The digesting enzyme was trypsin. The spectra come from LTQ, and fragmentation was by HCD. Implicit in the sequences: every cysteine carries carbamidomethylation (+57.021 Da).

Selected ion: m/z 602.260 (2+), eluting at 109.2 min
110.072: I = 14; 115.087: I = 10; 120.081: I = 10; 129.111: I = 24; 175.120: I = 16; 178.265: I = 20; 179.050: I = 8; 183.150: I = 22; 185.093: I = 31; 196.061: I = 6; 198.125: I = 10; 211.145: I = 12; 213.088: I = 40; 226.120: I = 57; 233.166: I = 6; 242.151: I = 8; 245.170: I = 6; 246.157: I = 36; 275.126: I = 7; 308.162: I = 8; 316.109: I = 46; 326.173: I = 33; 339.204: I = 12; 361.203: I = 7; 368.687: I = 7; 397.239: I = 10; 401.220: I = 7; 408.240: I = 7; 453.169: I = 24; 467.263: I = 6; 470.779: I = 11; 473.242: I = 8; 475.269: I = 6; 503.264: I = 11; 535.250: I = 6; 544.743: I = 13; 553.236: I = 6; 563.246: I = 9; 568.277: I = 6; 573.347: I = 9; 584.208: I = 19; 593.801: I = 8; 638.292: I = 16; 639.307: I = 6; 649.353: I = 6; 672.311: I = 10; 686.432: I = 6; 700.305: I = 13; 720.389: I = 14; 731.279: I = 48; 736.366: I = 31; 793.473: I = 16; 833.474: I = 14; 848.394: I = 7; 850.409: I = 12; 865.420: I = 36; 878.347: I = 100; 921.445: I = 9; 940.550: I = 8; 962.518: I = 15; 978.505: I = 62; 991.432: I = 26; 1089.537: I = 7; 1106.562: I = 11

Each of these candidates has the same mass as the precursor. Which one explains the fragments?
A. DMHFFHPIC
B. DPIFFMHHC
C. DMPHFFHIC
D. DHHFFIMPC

Selected: B, DPIFFMHHC. Compare the matched b and y ions: 2 for A, 11 for B, 2 for C and 2 for D.

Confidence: near certain
Ion assignments: 179.050 -> y1, 316.109 -> y2, 453.169 -> y3, 584.208 -> y4, 731.279 -> y5, 878.347 -> y6, 991.432 -> y7, 544.743 -> y8++, 213.088 -> b2, 326.173 -> b3, 473.242 -> b4, 308.162 -> b3-H2O, 185.093 -> a2, 553.236 -> internal-FMHH, 563.246 -> internal-FFMH, 110.072 -> immonium H, 120.081 -> immonium F